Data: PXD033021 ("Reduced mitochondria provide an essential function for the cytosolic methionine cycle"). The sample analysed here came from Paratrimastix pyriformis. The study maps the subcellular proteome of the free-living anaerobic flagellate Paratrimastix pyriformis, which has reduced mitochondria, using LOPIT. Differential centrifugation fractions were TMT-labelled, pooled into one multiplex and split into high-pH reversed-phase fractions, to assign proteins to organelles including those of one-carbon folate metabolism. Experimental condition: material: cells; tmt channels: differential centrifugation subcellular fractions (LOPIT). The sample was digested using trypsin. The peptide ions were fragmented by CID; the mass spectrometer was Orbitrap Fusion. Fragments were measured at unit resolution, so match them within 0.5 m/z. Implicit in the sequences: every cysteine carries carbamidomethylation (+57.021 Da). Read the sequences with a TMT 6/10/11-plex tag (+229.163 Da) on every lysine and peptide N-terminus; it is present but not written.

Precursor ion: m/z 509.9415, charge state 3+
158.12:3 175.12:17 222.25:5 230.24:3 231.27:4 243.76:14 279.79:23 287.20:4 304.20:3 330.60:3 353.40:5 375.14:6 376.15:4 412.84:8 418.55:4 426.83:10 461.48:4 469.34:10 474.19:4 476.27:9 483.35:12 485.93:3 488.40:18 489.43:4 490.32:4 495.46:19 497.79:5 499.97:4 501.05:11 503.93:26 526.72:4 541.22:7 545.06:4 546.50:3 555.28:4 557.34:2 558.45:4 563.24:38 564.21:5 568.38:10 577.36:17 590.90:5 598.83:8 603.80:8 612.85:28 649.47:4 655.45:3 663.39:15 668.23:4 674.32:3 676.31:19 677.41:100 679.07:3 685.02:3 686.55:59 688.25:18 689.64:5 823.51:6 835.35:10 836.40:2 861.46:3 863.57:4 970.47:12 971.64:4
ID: GRDFFLSTAER (confident)
Molecular formula: C65[13C]4H107N18[15N]O20
Calculated monoisotopic mass: 1526.8044 Da
Matched intensity: 58%
Bonds covered: 9 of 10
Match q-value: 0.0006
Labelled peaks: y(1) 175.12; b(3)++ 279.79; b(1) 287.20; y(2) 304.20; y(3) 375.14; b(5)++ 426.83; y(4) 476.27; b(6)++ 483.35; y(8)++ 485.93; prec-H2O+++ 503.93; b(7)++ 526.72; b(3)-NH3 541.22; y(5) 563.24; y(5) M+1 564.21; b(8)-H2O++ 568.38; b(8)++ 577.36; b(9)-H2O++ 603.80; b(9)++ 612.85; y(6) 676.31; b(10)++ 677.41; b(4)-NH3 688.25; y(7) 823.51; y(8) 970.47; y(8) M+1 971.64